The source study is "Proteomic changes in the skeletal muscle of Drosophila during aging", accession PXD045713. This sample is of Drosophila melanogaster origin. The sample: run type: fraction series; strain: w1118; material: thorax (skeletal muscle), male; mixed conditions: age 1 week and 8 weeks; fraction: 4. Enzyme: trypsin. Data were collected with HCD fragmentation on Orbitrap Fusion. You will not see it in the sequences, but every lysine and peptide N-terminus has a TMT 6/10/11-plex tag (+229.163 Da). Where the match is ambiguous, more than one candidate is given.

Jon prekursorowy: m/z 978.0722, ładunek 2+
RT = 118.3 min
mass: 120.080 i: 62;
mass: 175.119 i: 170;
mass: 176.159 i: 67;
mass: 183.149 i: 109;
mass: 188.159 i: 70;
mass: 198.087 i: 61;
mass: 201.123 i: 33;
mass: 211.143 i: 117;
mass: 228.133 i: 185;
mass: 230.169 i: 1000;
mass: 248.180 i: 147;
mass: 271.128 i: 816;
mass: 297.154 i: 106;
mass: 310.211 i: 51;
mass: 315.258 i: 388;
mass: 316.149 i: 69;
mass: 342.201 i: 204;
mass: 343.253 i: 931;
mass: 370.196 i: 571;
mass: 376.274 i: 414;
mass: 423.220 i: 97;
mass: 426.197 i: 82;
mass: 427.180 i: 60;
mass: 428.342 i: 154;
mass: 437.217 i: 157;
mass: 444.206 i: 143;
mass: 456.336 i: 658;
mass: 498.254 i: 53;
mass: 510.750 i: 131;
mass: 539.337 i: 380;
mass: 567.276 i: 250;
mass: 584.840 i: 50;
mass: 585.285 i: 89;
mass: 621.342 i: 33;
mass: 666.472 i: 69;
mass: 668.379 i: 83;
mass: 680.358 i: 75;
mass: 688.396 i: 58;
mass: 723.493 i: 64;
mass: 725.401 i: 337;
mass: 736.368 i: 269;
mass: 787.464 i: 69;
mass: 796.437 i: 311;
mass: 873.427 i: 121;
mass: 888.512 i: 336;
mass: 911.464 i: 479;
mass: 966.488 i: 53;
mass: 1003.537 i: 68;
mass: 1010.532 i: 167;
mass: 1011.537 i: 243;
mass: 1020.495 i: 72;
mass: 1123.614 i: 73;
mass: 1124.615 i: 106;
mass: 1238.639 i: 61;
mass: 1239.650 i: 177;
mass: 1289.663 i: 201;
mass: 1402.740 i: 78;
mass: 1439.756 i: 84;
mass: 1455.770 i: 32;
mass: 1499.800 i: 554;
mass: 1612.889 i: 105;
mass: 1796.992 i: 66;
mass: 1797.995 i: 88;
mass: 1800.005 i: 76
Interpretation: LLPIGTQDTVATLVER [confident, 99%]
Mods: only the fixed ones
Elemental formula: C84[13C]4H152N21[15N]O27
Monoisotopic mass: 1954.1302 Da
Mass error: -0.2 ppm
Explained intensity: 43%
Source protein: Uncoordinated 79, isoform C (unc79, Q9VDY5)
Residues: 2173-2188
Order not shown by the fragments: T6-Q7, A11-E15
Matched peaks:
m/z 230.169: intact tag
m/z 343.253: b1
m/z 456.336: b2
m/z 1499.800: y14
m/z 315.258: a1
m/z 888.512: y8
m/z 342.201: LVE internal
m/z 1289.663: y12
m/z 175.119: y1
m/z 428.342: a2
m/z 444.206: QDTV internal
m/z 1612.889: y15
m/z 1402.740: y13
m/z 787.464: y7
m/z 666.472: b4
m/z 316.149: DTV internal
m/z 1003.537: y9
m/z 723.493: b5
m/z 688.396: y6